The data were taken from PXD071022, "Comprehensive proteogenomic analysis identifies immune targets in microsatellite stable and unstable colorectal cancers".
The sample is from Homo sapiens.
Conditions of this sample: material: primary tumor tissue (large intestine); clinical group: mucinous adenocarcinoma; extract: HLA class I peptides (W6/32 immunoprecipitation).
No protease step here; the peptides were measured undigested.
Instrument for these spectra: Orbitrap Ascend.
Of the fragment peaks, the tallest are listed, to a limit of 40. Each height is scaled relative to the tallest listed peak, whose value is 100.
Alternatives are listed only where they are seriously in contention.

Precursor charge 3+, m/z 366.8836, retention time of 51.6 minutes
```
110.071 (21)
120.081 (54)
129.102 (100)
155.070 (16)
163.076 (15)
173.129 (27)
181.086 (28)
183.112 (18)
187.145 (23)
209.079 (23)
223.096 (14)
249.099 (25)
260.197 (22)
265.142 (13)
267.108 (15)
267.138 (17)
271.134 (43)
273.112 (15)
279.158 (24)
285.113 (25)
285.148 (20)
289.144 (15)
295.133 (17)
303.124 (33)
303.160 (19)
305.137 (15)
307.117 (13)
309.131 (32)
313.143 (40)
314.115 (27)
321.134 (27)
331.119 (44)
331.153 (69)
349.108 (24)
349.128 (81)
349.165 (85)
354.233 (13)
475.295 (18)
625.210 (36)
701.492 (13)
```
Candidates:
1. MEHLKSLKI (confidence 65%)
2. none of these (confidence 35%)
Neutral mass: 1097.629 Da
Assigned peaks:
110.071,imm H
187.145,y3^2
260.197,y2
475.295,y8-H2O^2
701.492,y6